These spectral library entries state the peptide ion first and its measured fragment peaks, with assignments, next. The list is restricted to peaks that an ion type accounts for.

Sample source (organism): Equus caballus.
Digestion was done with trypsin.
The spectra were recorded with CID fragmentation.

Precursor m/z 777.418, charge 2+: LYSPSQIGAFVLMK
1277.688 | 31 "y12"
1190.647 | 28 "y11"
878.504 | 23 "y8"
768.423 | 25 "precursor-H2O 2+"
765.431 | 21 "y7"
720.883 | 19 "y13 2+"
676.327 | 13 "b6"
639.847 | 64 "y12 2+ 13C"
639.350 | 52 "y12 2+"
630.845 | 25 "y12-NH3 2+"
630.338 | 12 "y12-H2O 2+"
596.328 | 46 "y11 2+ 13C"
595.829 | 38 "y11 2+"
400.181 | 10 "SPSQ internal"
391.235 | 13 "y3"
364.190 | 19 "b3"
318.182 | 16 "AFV internal"
277.152 | 34 "b2"
249.160 | 100 "a2"
147.112 | 23 "y1"
136.075 | 52 "Imm-Y"
86.095 | 53 "Imm-L/I"
72.081 | 24 "Imm-V"
Estimated confidence: high, 90%